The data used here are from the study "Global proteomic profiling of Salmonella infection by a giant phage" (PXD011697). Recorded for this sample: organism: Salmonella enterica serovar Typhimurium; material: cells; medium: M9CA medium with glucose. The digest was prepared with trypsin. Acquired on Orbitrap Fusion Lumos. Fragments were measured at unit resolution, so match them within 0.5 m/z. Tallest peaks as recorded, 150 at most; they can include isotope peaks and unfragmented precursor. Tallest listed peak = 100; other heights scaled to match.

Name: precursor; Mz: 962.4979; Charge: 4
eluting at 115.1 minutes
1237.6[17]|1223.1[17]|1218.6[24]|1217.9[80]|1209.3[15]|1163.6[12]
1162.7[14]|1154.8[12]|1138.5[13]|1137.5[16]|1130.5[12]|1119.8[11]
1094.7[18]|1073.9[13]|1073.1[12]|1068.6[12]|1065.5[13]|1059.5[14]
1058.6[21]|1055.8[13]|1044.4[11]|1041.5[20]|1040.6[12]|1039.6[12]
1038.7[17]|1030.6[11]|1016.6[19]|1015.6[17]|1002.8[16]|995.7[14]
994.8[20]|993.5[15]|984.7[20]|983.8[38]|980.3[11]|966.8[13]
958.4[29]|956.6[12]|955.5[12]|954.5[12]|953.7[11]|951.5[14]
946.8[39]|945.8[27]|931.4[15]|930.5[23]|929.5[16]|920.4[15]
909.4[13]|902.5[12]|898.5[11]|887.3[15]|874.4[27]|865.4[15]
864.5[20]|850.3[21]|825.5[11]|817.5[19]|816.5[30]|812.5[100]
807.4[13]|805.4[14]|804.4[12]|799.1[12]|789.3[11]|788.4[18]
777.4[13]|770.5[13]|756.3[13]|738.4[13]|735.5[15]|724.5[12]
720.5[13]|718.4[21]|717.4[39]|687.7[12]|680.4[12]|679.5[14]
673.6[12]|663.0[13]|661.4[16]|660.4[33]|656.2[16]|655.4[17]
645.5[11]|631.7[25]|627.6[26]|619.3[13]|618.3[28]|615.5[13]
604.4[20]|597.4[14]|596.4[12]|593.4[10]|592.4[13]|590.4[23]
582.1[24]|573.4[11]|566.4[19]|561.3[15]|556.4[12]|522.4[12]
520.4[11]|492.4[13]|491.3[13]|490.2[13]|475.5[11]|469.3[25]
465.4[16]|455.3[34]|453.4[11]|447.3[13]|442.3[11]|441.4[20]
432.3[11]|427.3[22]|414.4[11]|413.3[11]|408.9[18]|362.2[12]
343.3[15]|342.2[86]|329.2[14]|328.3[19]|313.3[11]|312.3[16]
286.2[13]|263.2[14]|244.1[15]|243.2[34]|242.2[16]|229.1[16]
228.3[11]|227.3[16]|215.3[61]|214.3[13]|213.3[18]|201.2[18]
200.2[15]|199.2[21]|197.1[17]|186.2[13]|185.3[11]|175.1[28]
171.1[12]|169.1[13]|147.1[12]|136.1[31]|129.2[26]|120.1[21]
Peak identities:
147.1 → y1
660.4 → y6
788.4 → y7
1015.6 → y10
1162.7 → y11
1154.8 → y22++
171.1 → b2
242.2 → b3
492.4 → b5
735.5 → b7
898.5 → b8
1068.6 → b10
1030.6 → b20++
1094.7 → b21++
717.4 → b7-H2O
120.1 → F immonium
136.1 → Y immonium
661.4 → y6 isotope
718.4 → b7-H2O isotope
789.3 → y7 isotope
1163.6 → y11 isotope
Best hit: VAALHDQYGINAAQSAQEVAQVADIVFGAVKPGIM(+15.99)VK, carrying a sodium ion in place of a proton (+21.982 Da) at an undetermined site
How sure: 0.85
Runners-up: none close